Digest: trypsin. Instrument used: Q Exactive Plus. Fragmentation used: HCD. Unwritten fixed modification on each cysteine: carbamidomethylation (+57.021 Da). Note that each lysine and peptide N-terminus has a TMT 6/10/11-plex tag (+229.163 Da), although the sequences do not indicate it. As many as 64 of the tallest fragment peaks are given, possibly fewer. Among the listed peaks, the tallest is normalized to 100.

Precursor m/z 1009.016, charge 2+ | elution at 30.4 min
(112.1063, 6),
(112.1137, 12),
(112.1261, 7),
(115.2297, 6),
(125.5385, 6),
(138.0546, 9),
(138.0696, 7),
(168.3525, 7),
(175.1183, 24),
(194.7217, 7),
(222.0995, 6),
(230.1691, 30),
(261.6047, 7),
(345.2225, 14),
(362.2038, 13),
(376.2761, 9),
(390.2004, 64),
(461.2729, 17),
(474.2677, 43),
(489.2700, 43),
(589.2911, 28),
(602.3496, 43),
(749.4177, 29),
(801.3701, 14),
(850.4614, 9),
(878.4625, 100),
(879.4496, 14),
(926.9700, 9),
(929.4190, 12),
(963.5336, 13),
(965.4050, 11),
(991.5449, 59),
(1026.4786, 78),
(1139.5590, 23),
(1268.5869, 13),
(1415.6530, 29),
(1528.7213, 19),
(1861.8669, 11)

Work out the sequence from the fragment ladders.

A precursor at m/z 1009.016 with charge 2+ means a neutral mass of 2016.017 Da.

From the C-terminus, the y series, with water plus one proton (19.018) as its origin:
y1 175.1183: +156.1005 = R
y3 345.2225: +170.1042 = a mass that would fit A + V, or G + L/I
y4 474.2677: +129.0452 = E
y5 589.2911: +115.0234 = D
y7 801.3701: +212.0790 = a mass that would fit D + P
y(n) 929.4190: +128.0489 = a mass that would fit Q, or A + G
y(n) 1026.4786: +97.0596 = P
y(n) 1139.5590: +113.0804 = L/I
y(n) 1268.5869: +129.0279 = E
y(n) 1415.6530: +147.0661 = F
Spacing between the final y ion and MH+: 601.37 = unidentified residues

b series from the N-terminal end, starting value H+ (1.007):
b1 390.2004: +389.1931 = C(+57.02) with the terminal +229.16
b2 489.2700: +99.0696 = V
b3 602.3496: +113.0796 = L/I
b4 749.4177: +147.0681 = F
b5 878.4625: +129.0448 = E
b6 991.5449: +113.0824 = L/I

The steps fix CVLFELP[gap 128.0489][gap 212.0790]DE[gap 170.1042]R, where a mass stands for residues that they leave open. Leu and Ile weigh the same, so both are written L.

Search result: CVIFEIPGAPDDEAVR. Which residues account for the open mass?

128.0489 Da is GA, whose residues add up to 128.059.
212.0790 Da is PD, whose residues add up to 212.080.
170.1042 Da is AV, whose residues add up to 170.106.
Total: 2016.019 Da calculated, 2016.017 Da from the precursor.

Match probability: 0.99
What each peak is: 175.1183: y1 | 230.1691: intact tag | 345.2225: y3 | 362.2038: a1 | 390.2004: b1 | 461.2729: a2 | 474.2677: y4 | 489.2700: b2 | 589.2911: y5 | 602.3496: b3 | 749.4177: b4 | 801.3701: y7 | 850.4614: a5 | 878.4625: b5 | 929.4190: y9 | 991.5449: b6 | 1026.4786: y10 | 1139.5590: y11 | 1268.5869: y12 | 1415.6530: y13